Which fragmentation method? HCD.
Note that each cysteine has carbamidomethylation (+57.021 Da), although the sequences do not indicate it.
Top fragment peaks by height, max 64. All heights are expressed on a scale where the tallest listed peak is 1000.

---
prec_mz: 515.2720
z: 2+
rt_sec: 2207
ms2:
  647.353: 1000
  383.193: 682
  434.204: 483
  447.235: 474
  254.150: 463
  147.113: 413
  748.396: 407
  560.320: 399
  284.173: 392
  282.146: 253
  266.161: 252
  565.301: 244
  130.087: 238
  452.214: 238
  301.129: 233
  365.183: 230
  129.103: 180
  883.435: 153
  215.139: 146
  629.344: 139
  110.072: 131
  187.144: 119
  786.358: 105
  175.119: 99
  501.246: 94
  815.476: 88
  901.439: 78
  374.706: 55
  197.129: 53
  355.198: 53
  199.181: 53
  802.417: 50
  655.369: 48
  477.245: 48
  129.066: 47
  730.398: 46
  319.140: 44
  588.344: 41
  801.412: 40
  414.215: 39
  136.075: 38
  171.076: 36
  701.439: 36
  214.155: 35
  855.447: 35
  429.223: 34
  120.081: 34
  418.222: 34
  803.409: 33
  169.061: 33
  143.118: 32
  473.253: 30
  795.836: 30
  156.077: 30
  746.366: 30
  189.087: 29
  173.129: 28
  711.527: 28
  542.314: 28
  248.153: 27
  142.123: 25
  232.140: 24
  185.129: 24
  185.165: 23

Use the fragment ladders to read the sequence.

Precursor neutral mass is 1028.529 Da (m/z 515.2720, charge state 2+).

The y ladder begins at 19.018 (water plus a proton) and is read from the C-terminus:
y1 147.113: +128.095 = K
y2 284.173: +137.060 = H
y3 447.235: +163.062 = Y
y4 560.320: +113.085 = L/I
y5 647.353: +87.033 = S
y6 748.396: +101.043 = T
MH+ minus the last y ion: 281.14 = an open gap

Series: b; read from: N-terminus; start: a proton (1.007):
b 169.061: +168.054 = an open gap
b 282.146: +113.085 = L/I
b 383.193: +101.047 = T
b 746.366: +363.173 = an open gap
b 883.435: +137.069 = H
Between the last b ion and the whole peptide (MH+ - H2O): 128.09 = K

Partial sequence: {168.054}LTSLYHK. Each L may be isoleucine.

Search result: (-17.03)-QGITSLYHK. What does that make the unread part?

168.054: (-17.03)-QG, 168.053 by calculation
Calculated mass 1028.529 Da; observed 1028.529 Da.

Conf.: 99%
Interpreted peaks: 110.072: imm(H); 129.103: y1-H2O; 130.087: y1-NH3; 136.075: imm(Y); 147.113: y1; 169.061: b2; 171.076: internal-TS-H2O; 187.144: internal-IT-CO; 189.087: internal-TS; 197.129: internal-IT-H2O; 215.139: internal-IT; 254.150: a3; 266.161: y2-H2O; 282.146: b3; 284.173: y2; 301.129: internal-YH; 355.198: a4; 365.183: b4-H2O; 374.706: y6(2+); 383.193: b4; 414.215: internal-LYH; 429.223: y3-H2O; 447.235: y3; 452.214: b5-H2O; 501.246: internal-SLYH; 560.320: y4; 565.301: b6-H2O; 629.344: y5-H2O; 647.353: y5; 746.366: b7; 748.396: y6; 883.435: b8